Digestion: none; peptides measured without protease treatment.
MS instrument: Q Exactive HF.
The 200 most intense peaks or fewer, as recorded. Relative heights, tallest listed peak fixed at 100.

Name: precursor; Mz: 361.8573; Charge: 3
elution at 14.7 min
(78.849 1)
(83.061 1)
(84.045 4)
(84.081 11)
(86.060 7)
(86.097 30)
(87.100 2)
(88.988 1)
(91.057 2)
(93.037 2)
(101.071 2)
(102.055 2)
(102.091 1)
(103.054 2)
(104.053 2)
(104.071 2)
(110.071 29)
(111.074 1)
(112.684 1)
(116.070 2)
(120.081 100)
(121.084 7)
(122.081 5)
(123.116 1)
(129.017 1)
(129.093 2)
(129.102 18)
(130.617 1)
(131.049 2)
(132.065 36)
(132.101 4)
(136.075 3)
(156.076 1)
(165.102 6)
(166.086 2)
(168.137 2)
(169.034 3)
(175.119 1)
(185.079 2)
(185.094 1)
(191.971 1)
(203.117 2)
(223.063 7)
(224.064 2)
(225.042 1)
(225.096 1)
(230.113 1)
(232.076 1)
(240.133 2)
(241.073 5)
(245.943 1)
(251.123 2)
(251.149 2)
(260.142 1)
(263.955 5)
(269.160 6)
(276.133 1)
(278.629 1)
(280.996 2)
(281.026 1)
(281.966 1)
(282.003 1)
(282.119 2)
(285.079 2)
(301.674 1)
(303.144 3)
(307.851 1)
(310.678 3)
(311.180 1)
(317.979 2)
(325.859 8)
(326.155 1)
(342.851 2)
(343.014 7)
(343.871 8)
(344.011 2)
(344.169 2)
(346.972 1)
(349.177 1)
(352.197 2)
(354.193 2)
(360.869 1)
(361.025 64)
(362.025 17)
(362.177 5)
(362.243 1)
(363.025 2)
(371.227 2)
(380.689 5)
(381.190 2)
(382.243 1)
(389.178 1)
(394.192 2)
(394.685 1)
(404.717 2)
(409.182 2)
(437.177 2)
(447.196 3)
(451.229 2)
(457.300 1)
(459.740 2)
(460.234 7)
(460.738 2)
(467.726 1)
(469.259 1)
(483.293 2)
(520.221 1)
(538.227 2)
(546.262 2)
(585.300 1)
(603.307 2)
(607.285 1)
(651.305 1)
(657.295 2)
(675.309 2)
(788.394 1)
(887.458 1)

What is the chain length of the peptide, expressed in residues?
The peptide has 9 residues.

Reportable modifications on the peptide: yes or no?
Nope.

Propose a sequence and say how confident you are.
1. FQTSHTLHL (confident, 99%)

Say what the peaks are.
132.101 [y1] | 269.160 [y2] | 382.243 [y3] | 483.293 [y4] | 310.678 [y5(2+)] | 354.193 [y6(2+)] | 404.717 [y7(2+)] | 276.133 [b2] | 251.149 [y2-H2O] | 301.674 [y5-H2O(2+)] | 459.740 [y8-H2O(2+)] | 460.234 [y8-NH3(2+)] | 467.726 [b8-H2O(2+)] | 225.096 [int SH] | 230.113 [int QT] | 352.197 [int HTL] | 84.045 [Imm-Q-NH3] | 86.097 [Imm-L/I] | 101.071 [Imm-Q] | 110.071 [Imm-H] | 120.081 [Imm-F] | 87.100 [Imm-L/I 13C] | 111.074 [Imm-H 13C] | 121.084 [Imm-F 13C] | 311.180 [y5(2+) 13C] | 460.738 [y8-NH3(2+) 13C]